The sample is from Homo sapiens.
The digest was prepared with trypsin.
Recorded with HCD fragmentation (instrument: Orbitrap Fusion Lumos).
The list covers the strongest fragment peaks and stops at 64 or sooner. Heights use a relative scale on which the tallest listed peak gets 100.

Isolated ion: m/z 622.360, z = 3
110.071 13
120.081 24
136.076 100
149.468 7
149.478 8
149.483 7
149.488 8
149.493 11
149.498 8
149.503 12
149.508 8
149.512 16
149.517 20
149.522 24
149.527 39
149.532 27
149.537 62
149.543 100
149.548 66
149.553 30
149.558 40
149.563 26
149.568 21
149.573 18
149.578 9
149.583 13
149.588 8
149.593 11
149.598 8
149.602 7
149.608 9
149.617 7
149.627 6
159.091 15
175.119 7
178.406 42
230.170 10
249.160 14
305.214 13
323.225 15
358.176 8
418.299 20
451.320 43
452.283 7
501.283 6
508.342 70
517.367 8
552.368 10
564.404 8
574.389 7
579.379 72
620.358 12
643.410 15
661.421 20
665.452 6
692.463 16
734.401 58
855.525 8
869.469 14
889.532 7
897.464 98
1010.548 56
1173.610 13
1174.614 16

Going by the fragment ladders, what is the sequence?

A neutral mass of 1864.058 Da follows from the precursor at m/z 622.360 with charge 3+.

The y series is read from the C-terminus and starts from water plus a proton (19.018):
y1 451.320: +432.302 = K(+304.21)
y2 508.342: +57.022 = G
y3 579.379: +71.037 = A
y4 692.463: +113.084 = L/I
y5 855.525: +163.062 = Y
MH+ - last y ion: 1009.54 = residues not identified by this step

b ions read from the N-terminal end; the starting point is a proton (1.007):
b? 620.358: +619.351 = residues not identified by this step
b? 734.401: +114.043 = maybe N, or G + G
b? 897.464: +163.063 = Y
b? 1010.548: +113.084 = L/I
b? 1173.610: +163.062 = Y

Sequence with mass gaps: <gap 619.351><gap 114.043>YLYLAGK[TMTpro]. L stands for leucine or isoleucine, which have the same mass.

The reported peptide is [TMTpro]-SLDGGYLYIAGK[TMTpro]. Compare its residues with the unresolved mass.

- [TMTpro]-SLD: calculated 619.350, observed 619.351
- GG: calculated 114.043, observed 114.043
The whole peptide comes to 1864.059 Da, against 1864.058 measured.

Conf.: firm
Identified fragments: Imm-Y 136.076 | intact tag 305.214 | y1 451.320 | y2 508.342 | y3 579.379 | b3 620.358 | y4 692.463 | b5 734.401 | y5 855.525 | a6 869.469 | b6 897.464 | b7 1010.548 | b8 1173.610 | b8 isotope 1174.614